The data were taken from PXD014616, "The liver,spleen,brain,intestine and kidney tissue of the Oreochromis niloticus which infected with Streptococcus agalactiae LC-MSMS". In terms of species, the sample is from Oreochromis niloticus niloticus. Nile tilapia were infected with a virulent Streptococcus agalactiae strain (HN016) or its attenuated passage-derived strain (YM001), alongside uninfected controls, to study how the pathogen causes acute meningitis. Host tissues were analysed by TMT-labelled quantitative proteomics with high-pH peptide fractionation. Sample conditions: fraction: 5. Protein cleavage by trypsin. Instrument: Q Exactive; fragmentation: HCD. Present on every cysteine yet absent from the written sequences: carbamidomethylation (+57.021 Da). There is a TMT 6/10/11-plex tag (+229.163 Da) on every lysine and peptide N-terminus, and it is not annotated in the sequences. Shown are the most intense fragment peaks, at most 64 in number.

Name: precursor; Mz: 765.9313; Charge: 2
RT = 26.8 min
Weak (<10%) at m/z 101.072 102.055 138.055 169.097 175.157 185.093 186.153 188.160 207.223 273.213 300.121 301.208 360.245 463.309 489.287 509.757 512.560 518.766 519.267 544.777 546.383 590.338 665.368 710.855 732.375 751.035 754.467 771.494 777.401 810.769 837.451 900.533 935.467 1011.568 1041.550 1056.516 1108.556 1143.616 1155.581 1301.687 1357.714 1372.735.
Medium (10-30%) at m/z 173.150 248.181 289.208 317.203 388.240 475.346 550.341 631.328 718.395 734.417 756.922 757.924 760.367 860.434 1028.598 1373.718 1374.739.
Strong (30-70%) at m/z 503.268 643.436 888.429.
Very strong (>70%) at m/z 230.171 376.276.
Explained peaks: 376.276 is y1, 475.346 is y2, 546.383 is y3, 643.436 is y4, 771.494 is y5, 900.533 is y6, 1028.598 is y7, 1143.616 is y8, 317.203 is b1, 388.240 is b2, 503.268 is b3, 631.328 is b4, 760.367 is b5, 888.429 is b6, 1056.516 is b8, 1155.581 is b9, 754.467 is y5-NH3, 1011.568 is y7-NH3, 289.208 is a1, 360.245 is a2, 732.375 is a5, 860.434 is a6, 756.922 is parent-H2O++, 169.097 is internal PA, 101.072 is Imm-Q, 102.055 is Imm-E, 230.171 is intact tag
Proposed sequence: SADQEQPAVK (near certain)
Mods: only the fixed ones; Molecular formula: C60[13C]8H113N15[15N]2O22; Calculated mass: 1529.8455 Da; Error: +1.7 ppm; Explained intensity: 71%; Source protein: Bifunctional lysine-specific demethylase and histidyl-hydroxylase (RIOX2, I3JMC0); Organism: Oreochromis niloticus; Residues the ladder does not order: none